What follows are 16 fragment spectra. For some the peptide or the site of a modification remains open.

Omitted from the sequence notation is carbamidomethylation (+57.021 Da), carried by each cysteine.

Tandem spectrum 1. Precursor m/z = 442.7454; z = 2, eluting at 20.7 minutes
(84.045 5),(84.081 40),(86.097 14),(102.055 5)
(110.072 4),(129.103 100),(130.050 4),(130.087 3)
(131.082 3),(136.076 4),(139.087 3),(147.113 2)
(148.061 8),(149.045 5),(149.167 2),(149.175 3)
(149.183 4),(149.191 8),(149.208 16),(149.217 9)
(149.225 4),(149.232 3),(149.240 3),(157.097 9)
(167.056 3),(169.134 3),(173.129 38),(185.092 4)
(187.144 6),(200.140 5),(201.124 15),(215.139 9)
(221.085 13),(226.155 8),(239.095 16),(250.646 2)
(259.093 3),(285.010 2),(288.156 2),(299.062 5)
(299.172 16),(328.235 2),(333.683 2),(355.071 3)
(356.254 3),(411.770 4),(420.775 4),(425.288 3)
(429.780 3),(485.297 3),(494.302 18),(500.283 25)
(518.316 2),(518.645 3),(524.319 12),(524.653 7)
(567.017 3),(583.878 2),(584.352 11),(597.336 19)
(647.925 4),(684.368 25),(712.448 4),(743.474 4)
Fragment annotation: E-H2O immonium (84.045); L/I immonium (86.097); E immonium (102.055); y1-H2O+ (130.050); y1+ (148.061); a2+ (173.129); b2+ (201.124); y4++ (250.646); b3+ (288.156); y5++ (299.172); y6-H2O++ (333.683); y4+ (500.283); y5+ (597.336); y6+ (684.368)
Top hit: SLSPPVRE (confidence 65%)

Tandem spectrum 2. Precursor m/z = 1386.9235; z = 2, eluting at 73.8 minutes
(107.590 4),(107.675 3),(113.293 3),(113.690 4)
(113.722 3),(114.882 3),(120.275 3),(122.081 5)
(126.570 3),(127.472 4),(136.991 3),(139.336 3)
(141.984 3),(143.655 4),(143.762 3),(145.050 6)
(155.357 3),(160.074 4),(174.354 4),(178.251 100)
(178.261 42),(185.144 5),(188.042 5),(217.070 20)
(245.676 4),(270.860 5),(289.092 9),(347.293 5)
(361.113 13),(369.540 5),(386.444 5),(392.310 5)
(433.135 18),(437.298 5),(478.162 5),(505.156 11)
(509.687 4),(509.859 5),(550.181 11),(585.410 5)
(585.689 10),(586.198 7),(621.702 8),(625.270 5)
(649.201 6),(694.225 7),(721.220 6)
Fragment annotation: none made
Top hit: no confident match

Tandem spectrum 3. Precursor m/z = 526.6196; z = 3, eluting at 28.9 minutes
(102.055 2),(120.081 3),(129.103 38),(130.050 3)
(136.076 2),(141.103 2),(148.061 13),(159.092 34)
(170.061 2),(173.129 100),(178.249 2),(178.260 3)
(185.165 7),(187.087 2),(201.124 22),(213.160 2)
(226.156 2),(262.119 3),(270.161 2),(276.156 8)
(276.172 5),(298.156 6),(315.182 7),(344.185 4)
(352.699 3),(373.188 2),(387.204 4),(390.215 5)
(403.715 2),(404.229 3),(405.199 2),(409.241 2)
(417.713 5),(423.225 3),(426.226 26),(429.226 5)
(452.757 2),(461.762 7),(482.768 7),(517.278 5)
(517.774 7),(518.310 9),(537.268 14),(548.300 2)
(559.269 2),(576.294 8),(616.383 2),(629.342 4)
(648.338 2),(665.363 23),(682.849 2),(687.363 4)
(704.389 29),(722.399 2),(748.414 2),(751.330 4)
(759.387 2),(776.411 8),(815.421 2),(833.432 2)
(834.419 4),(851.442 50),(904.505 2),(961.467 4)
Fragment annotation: none made
Top hit: no reliable match

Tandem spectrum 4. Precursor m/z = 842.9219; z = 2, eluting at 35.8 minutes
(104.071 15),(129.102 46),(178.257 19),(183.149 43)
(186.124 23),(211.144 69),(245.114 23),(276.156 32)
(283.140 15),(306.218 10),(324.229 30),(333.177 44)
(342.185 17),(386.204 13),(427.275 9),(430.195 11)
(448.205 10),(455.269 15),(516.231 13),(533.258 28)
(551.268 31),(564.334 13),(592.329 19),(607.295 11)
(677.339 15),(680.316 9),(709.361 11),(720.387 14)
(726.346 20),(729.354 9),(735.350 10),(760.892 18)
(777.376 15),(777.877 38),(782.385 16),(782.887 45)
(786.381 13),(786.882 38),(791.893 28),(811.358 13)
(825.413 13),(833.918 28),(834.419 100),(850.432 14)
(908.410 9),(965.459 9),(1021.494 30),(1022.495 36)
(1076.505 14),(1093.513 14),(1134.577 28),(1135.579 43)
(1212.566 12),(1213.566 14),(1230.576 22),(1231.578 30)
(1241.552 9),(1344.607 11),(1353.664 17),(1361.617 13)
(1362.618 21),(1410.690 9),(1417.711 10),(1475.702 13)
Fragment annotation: none made
Top hit: no peptide assigned

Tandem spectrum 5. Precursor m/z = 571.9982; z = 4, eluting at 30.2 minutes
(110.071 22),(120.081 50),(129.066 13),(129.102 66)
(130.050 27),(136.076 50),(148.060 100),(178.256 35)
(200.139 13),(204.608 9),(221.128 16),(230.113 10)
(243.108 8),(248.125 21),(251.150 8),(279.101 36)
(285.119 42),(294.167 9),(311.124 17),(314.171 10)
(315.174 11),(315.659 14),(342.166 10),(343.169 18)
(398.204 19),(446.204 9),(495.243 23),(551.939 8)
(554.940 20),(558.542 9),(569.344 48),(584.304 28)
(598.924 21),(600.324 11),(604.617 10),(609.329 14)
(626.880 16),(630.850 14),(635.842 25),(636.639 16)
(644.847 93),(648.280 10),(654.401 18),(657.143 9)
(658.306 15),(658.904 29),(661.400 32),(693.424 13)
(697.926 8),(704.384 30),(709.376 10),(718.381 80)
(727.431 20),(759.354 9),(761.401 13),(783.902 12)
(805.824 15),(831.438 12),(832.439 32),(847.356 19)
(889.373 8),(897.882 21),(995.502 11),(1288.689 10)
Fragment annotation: none made
Top hit: no reliable match

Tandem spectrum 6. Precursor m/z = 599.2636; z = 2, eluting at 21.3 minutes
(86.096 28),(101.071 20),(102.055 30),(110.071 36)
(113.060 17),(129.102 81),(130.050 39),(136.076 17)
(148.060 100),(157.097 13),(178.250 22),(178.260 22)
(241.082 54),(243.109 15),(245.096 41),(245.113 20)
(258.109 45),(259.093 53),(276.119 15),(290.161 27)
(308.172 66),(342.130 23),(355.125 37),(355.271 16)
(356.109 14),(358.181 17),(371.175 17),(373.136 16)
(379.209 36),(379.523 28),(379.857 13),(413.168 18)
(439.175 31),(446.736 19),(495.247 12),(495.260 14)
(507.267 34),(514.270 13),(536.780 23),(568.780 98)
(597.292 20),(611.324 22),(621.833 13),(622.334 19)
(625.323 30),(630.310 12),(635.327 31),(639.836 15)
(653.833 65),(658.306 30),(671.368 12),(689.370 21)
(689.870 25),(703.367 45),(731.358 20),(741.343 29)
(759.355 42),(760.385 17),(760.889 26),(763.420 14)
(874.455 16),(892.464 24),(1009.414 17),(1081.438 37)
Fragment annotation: none made
Top hit: unassigned

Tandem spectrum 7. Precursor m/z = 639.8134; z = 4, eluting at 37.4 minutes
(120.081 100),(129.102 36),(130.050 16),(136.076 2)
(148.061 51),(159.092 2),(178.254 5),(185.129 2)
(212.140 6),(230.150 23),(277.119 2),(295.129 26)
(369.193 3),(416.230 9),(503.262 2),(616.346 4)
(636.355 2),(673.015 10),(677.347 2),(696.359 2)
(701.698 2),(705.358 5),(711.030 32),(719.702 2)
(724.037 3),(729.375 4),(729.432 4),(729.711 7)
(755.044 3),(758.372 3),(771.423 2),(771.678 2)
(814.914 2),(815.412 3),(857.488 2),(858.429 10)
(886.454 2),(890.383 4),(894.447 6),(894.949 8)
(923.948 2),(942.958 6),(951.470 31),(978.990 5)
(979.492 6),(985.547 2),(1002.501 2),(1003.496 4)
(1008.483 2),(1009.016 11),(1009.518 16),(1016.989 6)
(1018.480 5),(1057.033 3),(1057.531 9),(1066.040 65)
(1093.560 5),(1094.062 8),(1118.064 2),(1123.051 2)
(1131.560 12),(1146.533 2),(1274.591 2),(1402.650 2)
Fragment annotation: F immonium (120.081); y1-H2O+ (130.050); y1+ (148.061); W immonium (159.092); b2-H2O+ (212.140); b2+ (230.150); y2-H2O+ (277.119); y2+ (295.129); b3+ (416.230); b4+ (503.262); b5+ (616.346); b17+++ (673.015); b18+++ (711.030); b6+ (729.432); b7+ (857.488); b8+ (985.547); b17++ (1009.016); b17++ 13C (1009.518); y17-H2O++ (1018.480); b18-H2O++ (1057.033); b18-NH3++ (1057.531); b18++ (1066.040); b19-NH3++ (1123.051); b19++ (1131.560)
Top hit: TKWSLLQQQKTARSNMDNMFE (confidence 99%)
Modifications: none
Calculated monoisotopic mass: 2555.2261 Da
Intensity explained: 66%
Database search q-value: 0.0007

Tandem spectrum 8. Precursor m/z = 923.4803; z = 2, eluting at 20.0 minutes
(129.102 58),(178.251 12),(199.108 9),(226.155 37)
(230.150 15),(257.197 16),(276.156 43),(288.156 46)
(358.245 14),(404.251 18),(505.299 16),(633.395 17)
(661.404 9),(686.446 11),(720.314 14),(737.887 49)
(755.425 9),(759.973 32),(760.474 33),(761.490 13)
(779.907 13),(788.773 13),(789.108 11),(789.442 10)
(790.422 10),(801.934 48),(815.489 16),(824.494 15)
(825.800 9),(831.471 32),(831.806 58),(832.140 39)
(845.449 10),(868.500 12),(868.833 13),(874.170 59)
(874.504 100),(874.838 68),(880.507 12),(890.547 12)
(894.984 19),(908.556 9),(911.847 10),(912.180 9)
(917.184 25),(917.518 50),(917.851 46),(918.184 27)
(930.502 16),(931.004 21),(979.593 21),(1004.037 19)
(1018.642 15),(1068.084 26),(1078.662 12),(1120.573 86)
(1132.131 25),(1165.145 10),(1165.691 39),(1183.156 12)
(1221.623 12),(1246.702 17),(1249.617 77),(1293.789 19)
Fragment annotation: y3+ (288.156); b15++ (779.907)
Top hit: QKGGKPEPPAM(ox)PQPVPTA (confidence 45%) or KKEKGRM(ox)GPPGRDSSSL (confidence 10%)
The evidence is split between these peptides.

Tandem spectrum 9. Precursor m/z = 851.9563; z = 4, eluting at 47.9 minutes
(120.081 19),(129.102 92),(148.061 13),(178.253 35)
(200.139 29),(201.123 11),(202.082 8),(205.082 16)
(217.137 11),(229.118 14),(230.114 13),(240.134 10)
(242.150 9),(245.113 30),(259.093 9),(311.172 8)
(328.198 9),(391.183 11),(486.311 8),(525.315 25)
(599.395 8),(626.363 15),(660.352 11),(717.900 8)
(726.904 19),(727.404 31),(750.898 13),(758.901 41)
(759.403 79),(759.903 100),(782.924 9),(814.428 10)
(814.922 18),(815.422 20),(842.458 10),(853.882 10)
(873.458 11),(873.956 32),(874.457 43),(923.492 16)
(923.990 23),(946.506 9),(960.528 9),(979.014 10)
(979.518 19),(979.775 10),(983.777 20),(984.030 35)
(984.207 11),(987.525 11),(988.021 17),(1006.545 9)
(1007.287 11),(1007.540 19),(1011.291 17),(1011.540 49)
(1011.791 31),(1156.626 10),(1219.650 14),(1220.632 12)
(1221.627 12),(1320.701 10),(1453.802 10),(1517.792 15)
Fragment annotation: F immonium (120.081); a2+ (217.137); b4+ (486.311); y5+ (525.315); b5+ (599.395); y6+ (626.363); b12++ (660.352); y14-CH4SO++ (726.904); y14-CH4SO++ 13C (727.404); y14++ (758.901); y16++ (873.458); y28+++ (1011.540)
Top hit: MLKLLDFGSLSNLQVTQPTVGM(ox)NFKTPRGPV (confidence 90%)
Modifications: oxidation on M22
Calculated monoisotopic mass: 3403.7996 Da
Intensity explained: 19%
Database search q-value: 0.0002

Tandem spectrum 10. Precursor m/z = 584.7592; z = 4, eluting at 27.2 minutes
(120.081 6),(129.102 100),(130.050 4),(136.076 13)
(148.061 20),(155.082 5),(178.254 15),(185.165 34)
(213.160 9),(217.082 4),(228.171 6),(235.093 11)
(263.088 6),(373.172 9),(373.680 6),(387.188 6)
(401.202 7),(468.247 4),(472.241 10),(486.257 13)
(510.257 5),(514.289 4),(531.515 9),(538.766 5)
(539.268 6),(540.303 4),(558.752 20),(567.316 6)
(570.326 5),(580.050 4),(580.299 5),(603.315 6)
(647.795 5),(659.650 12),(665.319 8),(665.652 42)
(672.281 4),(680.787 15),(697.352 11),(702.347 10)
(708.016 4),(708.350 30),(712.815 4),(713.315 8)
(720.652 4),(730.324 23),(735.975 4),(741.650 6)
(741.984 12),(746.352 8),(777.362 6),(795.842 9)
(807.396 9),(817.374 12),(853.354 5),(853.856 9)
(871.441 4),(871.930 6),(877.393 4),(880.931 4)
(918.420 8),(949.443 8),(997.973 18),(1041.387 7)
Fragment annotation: y1-H2O+ (130.050); Y immonium (136.076); y1+ (148.061); y2+ (263.088); b6++ (373.680); y8++ (558.752); y10++ (680.787); y11++ (730.324); y17+++ (741.650); y17+++ 13C (741.984); b6+ (746.352); y12++ (795.842); y13++ (853.354); y13++ 13C (853.856); b7+ (877.393)
Top hit: LKNM(ox)QDMVEDYRNKYEDE (confidence 90%)
Modifications: oxidation on M4
Calculated monoisotopic mass: 2335.0097 Da
Intensity explained: 23%
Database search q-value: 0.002

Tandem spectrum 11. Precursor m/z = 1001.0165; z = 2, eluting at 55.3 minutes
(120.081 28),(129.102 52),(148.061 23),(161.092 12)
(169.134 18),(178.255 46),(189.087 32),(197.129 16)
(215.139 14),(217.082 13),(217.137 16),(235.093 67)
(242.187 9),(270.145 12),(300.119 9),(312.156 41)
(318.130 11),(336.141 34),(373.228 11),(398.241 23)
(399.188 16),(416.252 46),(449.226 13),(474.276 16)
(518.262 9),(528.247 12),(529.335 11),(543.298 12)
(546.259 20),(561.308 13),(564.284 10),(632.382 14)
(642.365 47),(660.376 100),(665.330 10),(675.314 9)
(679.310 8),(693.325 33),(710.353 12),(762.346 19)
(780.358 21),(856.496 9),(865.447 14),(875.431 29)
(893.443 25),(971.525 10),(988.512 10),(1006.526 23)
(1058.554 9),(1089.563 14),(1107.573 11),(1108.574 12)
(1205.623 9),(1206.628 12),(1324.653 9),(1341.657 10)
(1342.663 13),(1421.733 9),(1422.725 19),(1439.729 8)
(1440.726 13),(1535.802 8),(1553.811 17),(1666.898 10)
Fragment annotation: F immonium (120.081); y1+ (148.061); internal TS-CO (161.092); internal VP-CO (169.134); internal TS (189.087); internal VP (197.129); internal LT (215.139); y2-H2O+ (217.082); a2+ (217.137); y2+ (235.093); internal LK (242.187); internal PVD (312.156); y3-H2O+ (318.130); y3+ (336.141); b3+ (373.228); internal PVDS (399.188); internal KTSV (416.252); y4+ (449.226); b4+ (474.276); b5-H2O+ (543.298); internal PVDSF (546.259); b5+ (561.308); a6+ (632.382); b6-H2O+ (642.365); b6+ (660.376); internal PVDSFF (693.325); b8+ (856.496); b9+ (971.525); b10+ (1058.554); b11+ (1205.623); b11+ 13C (1206.628); y12+ (1341.657); y12+ 13C (1342.663); b13+ (1439.729); y13+ (1440.726)
Top hit: MLKTSVPVDSFFSLLTSE (confidence 99%)
Modifications: none
Calculated monoisotopic mass: 2000.0176 Da
Intensity explained: 62%
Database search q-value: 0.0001

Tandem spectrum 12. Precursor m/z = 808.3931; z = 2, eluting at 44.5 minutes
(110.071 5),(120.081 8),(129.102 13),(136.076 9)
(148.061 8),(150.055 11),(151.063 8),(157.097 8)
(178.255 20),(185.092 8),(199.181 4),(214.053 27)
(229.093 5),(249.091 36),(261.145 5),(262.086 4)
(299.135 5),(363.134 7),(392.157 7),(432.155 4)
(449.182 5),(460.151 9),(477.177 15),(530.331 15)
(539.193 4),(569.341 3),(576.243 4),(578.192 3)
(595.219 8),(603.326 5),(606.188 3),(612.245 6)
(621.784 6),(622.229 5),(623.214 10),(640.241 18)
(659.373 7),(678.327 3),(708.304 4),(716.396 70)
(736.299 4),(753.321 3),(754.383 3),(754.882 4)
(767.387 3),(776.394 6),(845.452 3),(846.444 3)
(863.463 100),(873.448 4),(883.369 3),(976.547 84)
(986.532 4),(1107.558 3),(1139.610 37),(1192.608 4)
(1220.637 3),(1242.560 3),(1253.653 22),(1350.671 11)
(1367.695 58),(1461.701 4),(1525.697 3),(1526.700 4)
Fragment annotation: F immonium (120.081); Y immonium (136.076); y1+ (148.061); b2-CH4SO+ (185.092); internal NN (229.093); b2+ (249.091); y2+ (261.145); internal M(ox)N (262.086); b3-CH4SO+ (299.135); b3+ (363.134); internal NNY (392.157); a4+ (449.182); b4-NH3+ (460.151); b4+ (477.177); y4+ (530.331); internal M(ox)NNY (539.193); b5-CH4SO+ (576.243); a5+ (612.245); b10++ (621.784); b5-H2O+ (622.229); b5-NH3+ (623.214); b5+ (640.241); y5+ (659.373); b11++ (678.327); y6+ (716.396); b6-NH3+ (736.299); b6+ (753.321); precursor-CH4SO++ (776.394); y7-H2O+ (845.452); y7-NH3+ (846.444); y7+ (863.463); b7-NH3+ (883.369); y8+ (976.547); y9+ (1139.610); b10+ (1242.560); y10+ (1253.653); y11-NH3+ (1350.671); y11+ (1367.695)
Top hit: TM(ox)NNYLFGERLLE (confidence 99%)
Modifications: oxidation on M2
Calculated monoisotopic mass: 1614.7712 Da
Intensity explained: 79%
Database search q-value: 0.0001

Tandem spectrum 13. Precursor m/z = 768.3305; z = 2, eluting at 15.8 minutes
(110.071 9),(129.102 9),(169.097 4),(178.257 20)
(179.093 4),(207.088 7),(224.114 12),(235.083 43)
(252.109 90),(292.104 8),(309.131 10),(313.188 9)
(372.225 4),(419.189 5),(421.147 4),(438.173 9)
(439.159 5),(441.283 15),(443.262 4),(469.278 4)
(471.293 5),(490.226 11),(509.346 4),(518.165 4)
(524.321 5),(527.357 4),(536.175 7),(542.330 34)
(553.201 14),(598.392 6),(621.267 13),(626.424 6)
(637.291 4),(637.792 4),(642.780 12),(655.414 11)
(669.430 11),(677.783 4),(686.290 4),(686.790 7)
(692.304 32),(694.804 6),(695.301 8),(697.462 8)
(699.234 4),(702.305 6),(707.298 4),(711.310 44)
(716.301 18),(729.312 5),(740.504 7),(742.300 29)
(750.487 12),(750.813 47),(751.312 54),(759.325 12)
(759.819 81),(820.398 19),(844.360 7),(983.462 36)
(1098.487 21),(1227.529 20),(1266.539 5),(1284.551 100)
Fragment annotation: H immonium (110.071); a2+ (224.114); b2-NH3+ (235.083); b2+ (252.109); b3-NH3+ (292.104); b3+ (309.131); y3+ (419.189); b4-NH3+ (421.147); b4+ (438.173); internal HGED (439.159); y4+ (490.226); b5-NH3+ (536.175); b5+ (553.201); y5+ (621.267); b11++ (637.291); b11++ 13C (637.792); y11++ (642.780); b12-NH3++ (686.290); b12-NH3++ 13C (686.790); y6+ (692.304); b12++ (694.804); b12++ 13C (695.301); b6-NH3+ (699.234); y12-H2O++ (702.305); y12++ (711.310); precursor-H2O++ (759.325); precursor-NH3++ (759.819); y7+ (820.398); b7+ (844.360); y8+ (983.462); y9+ (1098.487); y10+ (1227.529); y11-H2O+ (1266.539); y11+ (1284.551)
Top hit: NHGEDYKAMARDE (confidence 99%)
Modifications: none
Calculated monoisotopic mass: 1534.6471 Da
Intensity explained: 65%
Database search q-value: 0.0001

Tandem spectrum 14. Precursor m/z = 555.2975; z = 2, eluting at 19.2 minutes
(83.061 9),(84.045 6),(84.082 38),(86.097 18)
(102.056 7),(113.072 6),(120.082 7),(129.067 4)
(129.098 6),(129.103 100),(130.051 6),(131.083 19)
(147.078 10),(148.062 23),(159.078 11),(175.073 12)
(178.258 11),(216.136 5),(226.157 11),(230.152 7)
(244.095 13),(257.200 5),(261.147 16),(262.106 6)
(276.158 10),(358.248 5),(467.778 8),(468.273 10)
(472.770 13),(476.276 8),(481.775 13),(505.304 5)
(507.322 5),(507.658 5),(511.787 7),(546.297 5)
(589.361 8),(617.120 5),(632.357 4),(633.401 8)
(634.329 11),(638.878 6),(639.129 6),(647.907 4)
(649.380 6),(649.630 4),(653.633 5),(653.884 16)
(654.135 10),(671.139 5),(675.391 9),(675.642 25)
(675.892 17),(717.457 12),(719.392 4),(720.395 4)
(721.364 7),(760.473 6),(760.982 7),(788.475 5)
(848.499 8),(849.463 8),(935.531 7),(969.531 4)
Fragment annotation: E-H2O immonium (84.045); K-NH3 immonium (84.082); L/I immonium (86.097); E immonium (102.056); y1-H2O+ (130.051); a2+ (147.078); y1+ (148.062); b2+ (175.073); b3-H2O+ (244.095); y2+ (261.147); b3+ (262.106); y8++ (468.273); b9-H2O++ (472.770); y4+ (476.276); b9++ (481.775); y9++ (511.787); precursor-H2O++ (546.297); y5+ (589.361); b6+ (634.329); y6+ (717.457); b7+ (721.364); y7+ (848.499); b8+ (849.463); y8+ (935.531)
Top hit: SSSMKISKLE (confidence 99%)
Modifications: none
Calculated monoisotopic mass: 1108.5798 Da
Intensity explained: 40%
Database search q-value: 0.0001

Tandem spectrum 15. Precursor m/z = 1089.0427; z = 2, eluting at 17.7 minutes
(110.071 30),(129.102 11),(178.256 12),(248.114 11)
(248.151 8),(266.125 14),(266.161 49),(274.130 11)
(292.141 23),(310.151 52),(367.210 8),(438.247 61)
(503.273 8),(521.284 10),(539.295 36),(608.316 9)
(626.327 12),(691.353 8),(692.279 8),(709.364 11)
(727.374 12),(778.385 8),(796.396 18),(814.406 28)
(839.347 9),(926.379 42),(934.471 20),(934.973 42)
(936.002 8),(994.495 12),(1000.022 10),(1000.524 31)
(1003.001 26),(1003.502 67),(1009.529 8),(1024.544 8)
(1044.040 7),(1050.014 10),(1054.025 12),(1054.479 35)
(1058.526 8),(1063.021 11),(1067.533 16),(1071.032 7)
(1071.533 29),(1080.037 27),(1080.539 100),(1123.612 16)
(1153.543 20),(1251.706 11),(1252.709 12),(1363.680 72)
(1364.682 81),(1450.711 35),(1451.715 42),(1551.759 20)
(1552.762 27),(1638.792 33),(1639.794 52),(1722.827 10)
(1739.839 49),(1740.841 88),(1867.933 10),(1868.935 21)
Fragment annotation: H immonium (110.071); internal HK (266.161); b3-H2O+ (292.141); b3+ (310.151); internal THK (367.210); b4+ (438.247); b5-H2O+ (521.284); b5+ (539.295); b6-H2O+ (608.316); b6+ (626.327); y5+ (692.279); b7-H2O+ (709.364); b7+ (727.374); b8-H2O+ (796.396); b8+ (814.406); y6+ (839.347); y7+ (926.379); y16++ (934.471); y16++ 13C (934.973); y17-NH3++ (994.495); b18++ (1000.022); y17++ (1003.001); b10+ (1024.544); y8+ (1054.479); precursor-H2O++ (1080.037); precursor-NH3++ (1080.539); b11+ (1123.612); y9+ (1153.543); b12+ (1251.706); b12+ 13C (1252.709); y11+ (1363.680); y11+ 13C (1364.682); y12+ (1450.711); y12+ 13C (1451.715); y13+ (1551.759); y13+ 13C (1552.762); y14+ (1638.792); y14+ 13C (1639.794); y15-NH3+ (1722.827); y15+ (1739.839); y15+ 13C (1740.841); y16+ (1867.933); y16+ 13C (1868.935)
Top hit: ATHKTSTSPIVKSFNRNEC (confidence 99%)
Modifications: only the fixed ones
Calculated monoisotopic mass: 2176.0695 Da
Intensity explained: 81%
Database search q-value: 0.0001

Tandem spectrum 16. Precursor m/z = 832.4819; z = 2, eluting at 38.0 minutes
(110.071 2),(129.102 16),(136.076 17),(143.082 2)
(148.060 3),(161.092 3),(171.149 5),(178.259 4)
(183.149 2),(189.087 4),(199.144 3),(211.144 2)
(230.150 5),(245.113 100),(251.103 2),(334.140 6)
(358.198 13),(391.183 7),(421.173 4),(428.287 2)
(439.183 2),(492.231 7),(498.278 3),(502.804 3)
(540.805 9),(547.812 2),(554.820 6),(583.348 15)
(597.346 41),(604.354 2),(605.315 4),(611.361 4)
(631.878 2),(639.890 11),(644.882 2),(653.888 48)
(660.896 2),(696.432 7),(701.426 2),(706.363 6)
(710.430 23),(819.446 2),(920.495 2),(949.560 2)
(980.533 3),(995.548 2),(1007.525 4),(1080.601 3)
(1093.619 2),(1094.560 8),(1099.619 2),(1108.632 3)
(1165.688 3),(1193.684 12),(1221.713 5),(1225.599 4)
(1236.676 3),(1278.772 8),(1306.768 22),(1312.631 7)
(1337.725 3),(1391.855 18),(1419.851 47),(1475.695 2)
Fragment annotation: H immonium (110.071); y1+ (148.060); a2+ (171.149); internal LP-CO (183.149); b2+ (199.144); internal LP (211.144); internal KT (230.150); y2+ (245.113); y3+ (358.198); b4+ (428.287); b9++ (540.805); b10++ (597.346); b11-H2O++ (644.882); b11++ (653.888); b12-H2O++ (701.426); b12++ (710.430); b8+ (949.560); b9+ (1080.601); y9+ (1099.619); a10+ (1165.688); b10+ (1193.684); y10+ (1236.676); a11+ (1278.772); b11+ (1306.768); y11+ (1337.725); a12+ (1391.855); b12+ (1419.851)
Top hit: VVKTHLRDMIILPE (confidence 99%)
Modifications: none
Calculated monoisotopic mass: 1662.9491 Da
Intensity explained: 68%
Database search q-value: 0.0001

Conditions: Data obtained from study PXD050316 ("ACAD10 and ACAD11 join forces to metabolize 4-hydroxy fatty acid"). The analysed material came from Homo sapiens. The study examines how ACAD10 and ACAD11 metabolize 4-hydroxy fatty acids and how ACAD10 is internally cleaved during maturation. This dataset contains proteomic analysis of HA-tagged ACAD10 pulled down from HepG2 cells, used to map the internal cleavage site of ACAD10 by searching with trypsin or GluC (semi-specific) digestion settings. Conditions of this sample: material: cell lysate affinity pull-down; extract: anti-HA pull-down. Digestion of the proteins employed Glu-C. Fragmentation by HCD; spectra measured on Orbitrap Fusion Lumos.